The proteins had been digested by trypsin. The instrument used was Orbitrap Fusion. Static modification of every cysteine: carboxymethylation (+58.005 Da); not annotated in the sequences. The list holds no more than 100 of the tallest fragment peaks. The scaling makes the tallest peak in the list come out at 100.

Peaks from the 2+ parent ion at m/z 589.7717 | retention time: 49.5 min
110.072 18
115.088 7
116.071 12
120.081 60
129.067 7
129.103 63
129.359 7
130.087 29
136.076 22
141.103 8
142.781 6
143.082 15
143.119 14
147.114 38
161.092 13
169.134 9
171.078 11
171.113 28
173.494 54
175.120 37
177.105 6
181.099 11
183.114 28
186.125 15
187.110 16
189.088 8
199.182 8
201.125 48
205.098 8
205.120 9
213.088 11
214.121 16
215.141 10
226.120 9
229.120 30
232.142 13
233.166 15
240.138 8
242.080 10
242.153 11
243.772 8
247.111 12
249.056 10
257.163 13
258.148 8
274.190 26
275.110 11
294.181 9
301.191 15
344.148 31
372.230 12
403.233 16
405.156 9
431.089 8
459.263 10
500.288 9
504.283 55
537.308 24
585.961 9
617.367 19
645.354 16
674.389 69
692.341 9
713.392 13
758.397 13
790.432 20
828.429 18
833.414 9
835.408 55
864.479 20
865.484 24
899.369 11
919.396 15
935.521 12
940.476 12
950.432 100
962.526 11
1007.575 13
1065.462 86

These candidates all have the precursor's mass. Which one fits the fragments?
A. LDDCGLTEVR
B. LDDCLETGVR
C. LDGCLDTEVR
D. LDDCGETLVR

A, that is, LDDCGLTEVR. A count of matched b and y ions gives 11 for A, 8 for B, 7 for C and 9 for D.

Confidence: 99%
Peak annotations:
y1 175.120
a2 201.125
b2 229.120
y2-NH3 257.163
y2 274.190
b3 344.148
y3 403.233
y4 504.283
y5 617.367
y6 674.389
y7 835.408
y8 950.432
y9 1065.462